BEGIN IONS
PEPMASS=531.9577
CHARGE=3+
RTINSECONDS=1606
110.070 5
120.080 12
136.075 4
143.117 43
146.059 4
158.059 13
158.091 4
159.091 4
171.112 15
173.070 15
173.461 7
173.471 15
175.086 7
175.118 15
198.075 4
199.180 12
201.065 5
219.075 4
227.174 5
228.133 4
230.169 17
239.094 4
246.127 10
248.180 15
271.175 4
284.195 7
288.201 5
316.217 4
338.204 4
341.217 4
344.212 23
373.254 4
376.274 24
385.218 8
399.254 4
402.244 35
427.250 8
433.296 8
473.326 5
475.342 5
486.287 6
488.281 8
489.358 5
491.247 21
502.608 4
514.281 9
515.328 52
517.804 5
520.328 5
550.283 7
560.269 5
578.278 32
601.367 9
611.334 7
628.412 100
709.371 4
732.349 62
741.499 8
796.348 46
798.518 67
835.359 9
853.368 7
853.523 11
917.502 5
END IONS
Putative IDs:
1. (tmt)-NM(ox)SW(diox)GILINLR 0.90
Monoisotopic mass: 1592.8548 Da | Precursor error: -2.2 ppm | Cleavages seen: 10 of 10 | From protein: Putative FAD binding protein (CTHT_0046740, G0S9Q6) | Organism: Chaetomium thermophilum | Observed mass: 1592.851 Da | Order taken from the database: none
Marked peaks: y1 = 175.12, y2 = 288.20, y3 = 402.24, y4 = 515.33, y5 = 628.41, y6 = 741.50, y7 = 798.52, b1 = 344.21, b2 = 491.25, b3 = 578.28, b4 = 796.35, b5 = 853.37, y1-NH3 = 158.09, y2-NH3 = 271.18, y3-NH3 = 385.22, b2-CH4SO = 427.25, b3-CH4SO = 514.28, b3-H2O = 560.27, b4-CH4SO = 732.35, b5-H2O = 835.36, a1 = 316.22, a3 = 550.28, internal GI-CO = 143.12, internal GI = 171.11, internal IL-CO = 199.18, internal IL = 227.17, internal IN = 228.13, internal GIL = 284.20, internal LIN = 341.22, imm. W = 159.09, intact tag = 230.17

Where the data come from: Sample organism: Thermochaetoides thermophila. The sample: strain: CGMCC 3.17990; material: mycelium; medium: CCM medium; time: 3 days growth; temperature: 30, 50 and 55 °C mixed in one TMT set; fraction: 12. Digestion of the proteins employed trypsin. The fragmentation method was HCD, and the measurements were made on Q Exactive Plus.